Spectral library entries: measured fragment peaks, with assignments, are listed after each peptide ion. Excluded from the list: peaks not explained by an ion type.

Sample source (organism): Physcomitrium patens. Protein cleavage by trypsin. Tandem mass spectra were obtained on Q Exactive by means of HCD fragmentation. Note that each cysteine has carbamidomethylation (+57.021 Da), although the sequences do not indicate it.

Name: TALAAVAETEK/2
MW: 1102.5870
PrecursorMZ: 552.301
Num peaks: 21
102.055 12 E immonium
129.102 13 y1-H2O
143.118 9 internal AV-CO
145.097 91 a2
147.112 17 y1
157.133 28 internal AL-CO
171.112 12 internal AV
173.092 100 b2
185.128 20 internal AL
256.164 14 internal ALA
258.143 8 y2-H2O
276.156 8 y2
286.176 37 b3
357.211 11 b4
377.203 24 y3
506.246 13 y4
577.279 29 y5
676.350 21 y6
747.390 58 y7
818.429 64 y8
931.514 36 y9
Match confidence: 0.99

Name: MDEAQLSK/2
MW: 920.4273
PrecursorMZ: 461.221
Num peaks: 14
101.071 13 Q immonium
102.056 12 E immonium
104.053 100 M immonium
129.102 64 y1-H2O
147.113 18 y1
219.078 16 a2
234.145 14 y2
247.074 47 b2
329.144 21 internal EAQ
347.228 15 y3
444.170 11 internal DEAQ
546.323 20 y5
675.363 34 y6
790.398 68 y7
Match confidence: 0.99